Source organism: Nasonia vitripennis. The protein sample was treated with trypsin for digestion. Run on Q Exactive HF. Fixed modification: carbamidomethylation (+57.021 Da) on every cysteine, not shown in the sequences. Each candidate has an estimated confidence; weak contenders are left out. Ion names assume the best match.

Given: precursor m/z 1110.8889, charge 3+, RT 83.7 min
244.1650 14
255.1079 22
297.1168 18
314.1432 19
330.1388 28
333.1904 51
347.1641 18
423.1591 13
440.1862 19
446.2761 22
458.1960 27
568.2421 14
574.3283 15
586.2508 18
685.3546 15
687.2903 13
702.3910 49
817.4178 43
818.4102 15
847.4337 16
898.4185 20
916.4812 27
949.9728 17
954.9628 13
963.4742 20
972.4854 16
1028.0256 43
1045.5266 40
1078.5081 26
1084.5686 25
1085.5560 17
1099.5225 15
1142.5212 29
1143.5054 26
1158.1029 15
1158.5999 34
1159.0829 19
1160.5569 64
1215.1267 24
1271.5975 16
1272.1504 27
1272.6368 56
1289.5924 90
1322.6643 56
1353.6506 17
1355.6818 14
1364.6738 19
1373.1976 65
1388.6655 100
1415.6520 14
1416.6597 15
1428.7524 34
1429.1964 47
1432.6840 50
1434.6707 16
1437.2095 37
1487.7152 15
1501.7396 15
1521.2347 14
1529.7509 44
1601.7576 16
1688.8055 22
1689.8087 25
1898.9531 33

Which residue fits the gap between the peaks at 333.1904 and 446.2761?
The spacing comes out at 113.0857. That corresponds to leucine or isoleucine (L/I), residue mass 113.0841.

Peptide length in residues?
Residue count: 29.

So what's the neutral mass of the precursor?
3329.645 Da, from (m/z − 1.00728) × 3.

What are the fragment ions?
1388.6655 y11
1289.5924 y10
1373.1976 y23(2+)
1160.5569 y9
1322.6643 y22(2+)
333.1904 y2
1432.6840 b13
702.3910 y5
1529.7509 b14
1028.0256 y17(2+)
817.4178 y6
1045.5266 y8
1437.2095 y24(2+)
1158.5999 y19(2+) M+1
1898.9531 y16
330.1388 b4
916.4812 y7
1272.1504 y21(2+)
458.1960 b5
1084.5686 y18(2+)
1689.8087 y14 M+1
1215.1267 y20(2+)
1688.8055 y14
255.1079 b3-H2O
446.2761 y3
963.4742 b18-NH3(2+)
1364.6738 y23-NH3(2+)
314.1432 int. QGQ
440.1862 b5-H2O
586.2508 b6
949.9728 y16(2+)
1434.6707 b26-NH3(2+)
1271.5975 y10-H2O
1601.7576 y13
1416.6597 b13-NH3 M+1
1487.7152 y12
1501.7396 a14
574.3283 y4
1158.1029 y19(2+)
685.3546 y5-NH3
568.2421 b6-H2O
1415.6520 b13-NH3
1521.2347 y26-NH3(2+)

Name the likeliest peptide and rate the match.
* GSQGQQTTNNFLRPLSNVVEDEVDQQLWK, 0.99